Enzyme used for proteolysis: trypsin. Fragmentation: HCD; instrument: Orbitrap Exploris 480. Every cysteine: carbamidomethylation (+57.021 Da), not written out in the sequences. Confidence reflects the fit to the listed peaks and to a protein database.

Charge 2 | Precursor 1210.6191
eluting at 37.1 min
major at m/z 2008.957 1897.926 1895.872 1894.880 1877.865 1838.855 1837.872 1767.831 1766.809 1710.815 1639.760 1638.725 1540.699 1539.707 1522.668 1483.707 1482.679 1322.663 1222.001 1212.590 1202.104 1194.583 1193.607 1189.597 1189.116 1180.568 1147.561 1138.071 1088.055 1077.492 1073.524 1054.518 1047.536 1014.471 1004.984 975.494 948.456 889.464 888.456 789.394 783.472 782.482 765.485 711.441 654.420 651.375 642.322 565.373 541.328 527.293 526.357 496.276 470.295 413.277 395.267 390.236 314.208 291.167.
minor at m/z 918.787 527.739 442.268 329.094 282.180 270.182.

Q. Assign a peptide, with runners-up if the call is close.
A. SIIVLGAGAVGCEFASVFN[Deamidated]HVGSK
Match probability: 0.99

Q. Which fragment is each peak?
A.
1540.699 → y14 isotope
413.277 → b4
314.208 → b3
1202.104 → precursor-NH3++
1539.707 → y14
527.293 → y5
789.394 → y7
642.322 → y6
782.482 → b9
1766.809 → y17
975.494 → y9
291.167 → y3
1894.880 → y19
711.441 → b8
1193.607 → y11
1322.663 → y12
1522.668 → y14-NH3
1877.865 → y19-NH3
395.267 → b4-H2O
888.456 → y8
1482.679 → y13
526.357 → b5
654.420 → b7
565.373 → b6-H2O
1837.872 → y18
390.236 → y4
270.182 → int VLG